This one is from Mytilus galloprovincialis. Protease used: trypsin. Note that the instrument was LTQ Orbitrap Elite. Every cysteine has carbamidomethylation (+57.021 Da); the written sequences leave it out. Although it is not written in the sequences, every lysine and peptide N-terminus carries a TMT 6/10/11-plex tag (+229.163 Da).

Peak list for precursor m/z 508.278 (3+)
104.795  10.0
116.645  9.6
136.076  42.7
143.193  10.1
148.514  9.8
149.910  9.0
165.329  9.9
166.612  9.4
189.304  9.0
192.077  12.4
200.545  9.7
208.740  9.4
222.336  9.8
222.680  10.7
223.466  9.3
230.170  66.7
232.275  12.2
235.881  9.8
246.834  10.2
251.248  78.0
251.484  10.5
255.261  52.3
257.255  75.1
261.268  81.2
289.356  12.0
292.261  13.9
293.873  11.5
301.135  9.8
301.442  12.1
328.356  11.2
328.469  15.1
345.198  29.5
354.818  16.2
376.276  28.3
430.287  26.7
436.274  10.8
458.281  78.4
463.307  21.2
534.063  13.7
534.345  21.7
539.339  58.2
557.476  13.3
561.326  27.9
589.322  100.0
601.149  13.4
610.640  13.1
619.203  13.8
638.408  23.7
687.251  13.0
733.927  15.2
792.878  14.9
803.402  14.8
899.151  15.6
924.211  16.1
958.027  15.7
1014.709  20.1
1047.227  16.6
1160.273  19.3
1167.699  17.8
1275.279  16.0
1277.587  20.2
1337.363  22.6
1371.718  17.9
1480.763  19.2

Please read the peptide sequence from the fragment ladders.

Given a precursor m/z of 508.278 and a charge of 3+, the neutral mass equals 1521.812 Da.

We read the y series from the C-terminus, starting from water plus a proton (19.018):
y1 376.276: +357.258 = K(+229.16)
y2 463.307: +87.031 = S
y3 534.345: +71.038 = A
Intact peptide (MH+) less the final y ion: 988.47 = a gap, not read here

Here is the b series, read from the N-terminus and starting from a proton (1.007):
b1 345.198: +344.191 = D with the terminal +229.16
b2 458.281: +113.083 = L/I
b3 589.322: +131.041 = M

Given the precursor mass, the b ion at 589.322 and the y ion at 534.345 break bonds that are 400.16 apart: a gap, not read here

That gives DLM{400.16}ASK; these steps do not settle the rest. Any L could be I.

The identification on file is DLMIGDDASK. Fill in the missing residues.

400.16 = IGDD (calculated 400.159)
The peptide's calculated mass is 1521.811 Da.

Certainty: high
Peaks accounted for: b3+ at 589.322 | b2+ at 458.281 | intact tag at 230.170 | b1+ at 345.198 | y1+ at 376.276 | a3+ at 561.326 | a2+ at 430.287 | y3+ at 534.345 | y2+ at 463.307 | y6-H2O+ at 803.402